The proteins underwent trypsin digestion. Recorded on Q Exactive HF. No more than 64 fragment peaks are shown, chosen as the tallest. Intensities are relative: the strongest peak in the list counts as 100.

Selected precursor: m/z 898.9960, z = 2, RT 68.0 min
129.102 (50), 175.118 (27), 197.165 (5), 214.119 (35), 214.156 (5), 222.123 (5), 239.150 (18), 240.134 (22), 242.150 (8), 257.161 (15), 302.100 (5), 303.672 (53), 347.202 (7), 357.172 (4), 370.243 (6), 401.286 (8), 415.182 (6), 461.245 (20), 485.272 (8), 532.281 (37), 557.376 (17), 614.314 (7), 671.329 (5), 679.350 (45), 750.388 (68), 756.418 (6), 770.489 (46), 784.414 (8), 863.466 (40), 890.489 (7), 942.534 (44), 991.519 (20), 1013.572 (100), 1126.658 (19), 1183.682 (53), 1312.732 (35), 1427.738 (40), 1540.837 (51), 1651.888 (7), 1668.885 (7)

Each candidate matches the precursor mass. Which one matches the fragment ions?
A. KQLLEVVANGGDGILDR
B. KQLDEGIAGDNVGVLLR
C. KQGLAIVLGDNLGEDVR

Selected: B, KQLDEGIAGDNVGVLLR.

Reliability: almost certain, 99%
Peak identities: {"175.118": "y1", "214.119": "int. NV", "214.156": "int. QL-CO", "239.150": "b2-H2O", "240.134": "b2-NH3", "242.150": "int. QL", "257.161": "b2", "302.100": "int. DEG", "370.243": "b3", "401.286": "y3", "415.182": "int. LDEG", "485.272": "b4", "557.376": "y5", "614.314": "b5", "671.329": "b6", "770.489": "y7", "784.414": "b7", "890.489": "precursor-NH3^2", "942.534": "y9", "1013.572": "y10", "1126.658": "y11", "1183.682": "y12", "1312.732": "y13", "1427.738": "y14", "1540.837": "y15", "1651.888": "y16-NH3", "1668.885": "y16"}